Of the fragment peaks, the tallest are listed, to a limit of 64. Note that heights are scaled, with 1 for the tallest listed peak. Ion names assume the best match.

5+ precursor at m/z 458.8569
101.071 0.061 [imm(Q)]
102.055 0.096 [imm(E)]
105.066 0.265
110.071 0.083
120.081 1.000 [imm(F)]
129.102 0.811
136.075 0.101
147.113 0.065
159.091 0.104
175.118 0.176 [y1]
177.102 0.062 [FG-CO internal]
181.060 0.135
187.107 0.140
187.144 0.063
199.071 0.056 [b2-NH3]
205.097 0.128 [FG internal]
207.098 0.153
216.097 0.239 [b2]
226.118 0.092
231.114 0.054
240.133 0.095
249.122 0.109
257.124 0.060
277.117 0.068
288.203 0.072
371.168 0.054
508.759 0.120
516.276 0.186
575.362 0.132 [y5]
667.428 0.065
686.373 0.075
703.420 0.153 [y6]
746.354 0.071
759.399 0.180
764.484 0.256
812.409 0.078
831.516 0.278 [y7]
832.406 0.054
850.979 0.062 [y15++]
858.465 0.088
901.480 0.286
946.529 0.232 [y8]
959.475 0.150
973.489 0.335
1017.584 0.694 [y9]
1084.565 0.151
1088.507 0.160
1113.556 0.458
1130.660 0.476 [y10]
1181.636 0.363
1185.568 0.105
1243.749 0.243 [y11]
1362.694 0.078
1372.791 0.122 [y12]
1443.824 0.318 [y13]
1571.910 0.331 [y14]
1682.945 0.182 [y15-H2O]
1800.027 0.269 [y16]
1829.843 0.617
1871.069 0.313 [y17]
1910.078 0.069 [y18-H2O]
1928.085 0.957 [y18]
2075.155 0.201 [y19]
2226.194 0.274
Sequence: SQFGAVEKAEIIADKQSGKKR (0.99)
Mods: none; Elemental formula: C99H168N30O32; Calculated monoisotopic mass: 2289.2441 Da; Mass error: +1.8 ppm; Explained intensity: 51%; Bond coverage: 16 of 20; From protein: Heterogeneous nuclear ribonucleoprotein A0 (Hnrnpa0, Q9CX86); Stretches of unproven order: S1-Q2, S17-K20

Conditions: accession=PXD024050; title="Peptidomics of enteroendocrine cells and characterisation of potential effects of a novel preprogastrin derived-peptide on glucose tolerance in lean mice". Taxon: Mus musculus. No protease step here; the peptides were measured undigested. The mass spectrometer used for acquisition was Q Exactive.